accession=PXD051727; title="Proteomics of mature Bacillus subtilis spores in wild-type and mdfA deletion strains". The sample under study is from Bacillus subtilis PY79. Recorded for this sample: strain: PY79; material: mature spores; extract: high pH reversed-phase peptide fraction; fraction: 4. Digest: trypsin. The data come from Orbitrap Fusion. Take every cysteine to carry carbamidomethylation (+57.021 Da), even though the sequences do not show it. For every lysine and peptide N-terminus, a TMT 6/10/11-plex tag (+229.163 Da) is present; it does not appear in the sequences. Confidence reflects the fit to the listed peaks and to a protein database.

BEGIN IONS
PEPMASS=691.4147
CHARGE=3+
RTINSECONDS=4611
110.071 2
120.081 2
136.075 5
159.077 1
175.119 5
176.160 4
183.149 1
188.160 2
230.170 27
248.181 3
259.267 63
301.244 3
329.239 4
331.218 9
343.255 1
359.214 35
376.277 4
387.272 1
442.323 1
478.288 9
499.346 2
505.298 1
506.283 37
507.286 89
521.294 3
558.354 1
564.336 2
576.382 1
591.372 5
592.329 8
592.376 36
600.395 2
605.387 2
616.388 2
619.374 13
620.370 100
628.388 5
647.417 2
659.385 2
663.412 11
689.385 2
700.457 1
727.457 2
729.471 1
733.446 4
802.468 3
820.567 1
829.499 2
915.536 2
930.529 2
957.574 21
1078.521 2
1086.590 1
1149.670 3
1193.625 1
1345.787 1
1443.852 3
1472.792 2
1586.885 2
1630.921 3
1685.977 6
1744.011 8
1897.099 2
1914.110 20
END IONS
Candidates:
1) VLGEVTEEKLEIVR, probability 90%
Chemical formula: C87[13C]8H164N20[15N]2O28
Monoisotopic mass: 2071.2295 Da
Precursor mass error: -3.5 ppm
Matched intensity: 13%
Backbone bonds with an ion: 10 of 13
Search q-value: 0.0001
From protein: GMP synthase [glutamine-hydrolyzing] (guaA, P29727)
Taxon: Bacillus subtilis
Precursor neutral mass: 2071.222 Da
Order not fixed by the main ion series: T6-E7, L10-E11, I12-V13
Matched peaks:
230.170	whole tag
1744.011	y(13)+
1685.977	b(11)+
175.119	y(1)+
628.388	b(4)+
329.239	b(1)+
301.244	a(1)+
1630.921	y(12)+
1443.852	b(9)+
727.457	b(5)+
600.395	a(4)+
499.346	b(3)+
442.323	b(2)+
558.354	y(7)++
1086.590	b(8)+
1345.787	y(9)+
387.272	y(3)+